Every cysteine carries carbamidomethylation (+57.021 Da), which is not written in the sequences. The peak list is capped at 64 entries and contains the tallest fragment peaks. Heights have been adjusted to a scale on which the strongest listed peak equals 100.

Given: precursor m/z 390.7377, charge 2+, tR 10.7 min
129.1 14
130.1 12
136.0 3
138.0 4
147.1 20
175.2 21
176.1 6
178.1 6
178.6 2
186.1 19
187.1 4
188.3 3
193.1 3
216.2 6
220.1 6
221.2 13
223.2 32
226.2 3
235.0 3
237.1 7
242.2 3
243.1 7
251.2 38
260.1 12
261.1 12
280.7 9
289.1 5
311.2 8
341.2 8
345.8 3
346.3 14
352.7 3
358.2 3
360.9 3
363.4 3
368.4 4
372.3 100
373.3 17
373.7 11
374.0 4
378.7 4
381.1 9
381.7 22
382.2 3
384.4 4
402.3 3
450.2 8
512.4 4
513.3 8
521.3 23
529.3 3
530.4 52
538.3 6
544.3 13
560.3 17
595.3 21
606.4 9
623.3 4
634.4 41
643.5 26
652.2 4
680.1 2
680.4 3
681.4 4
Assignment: HIQAALK
How sure: favoured, 80%
Competing matches: HLQAALK, outside chance, 15%
These differ only by I and L, which have the same mass.
Observed mass: 779.461 Da
Identified fragments, assuming the first: 129.1 -> y1-H2O; 147.1 -> y1; 223.2 -> a2; 242.2 -> y2-H2O; 243.1 -> y2-NH3; 251.2 -> b2; 260.1 -> y2; 261.1 -> b5++; 381.7 -> parent-H2O++; 402.3 -> y4; 450.2 -> b4; 513.3 -> y5-NH3; 521.3 -> b5; 530.4 -> y5; 606.4 -> a6; 634.4 -> b6; 643.5 -> y6

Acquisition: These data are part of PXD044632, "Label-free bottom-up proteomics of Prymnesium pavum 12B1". Taxon: Prymnesium parvum. Sample conditions: strain: 12B1; material: lyophilized cell pellet; extract: tryptic peptides (urea/SDS lysate). Enzyme used for proteolysis: trypsin. Precursors were fragmented using CID; instrument: Orbitrap Fusion. Low-resolution MS/MS; allow 0.5 m/z on fragment masses.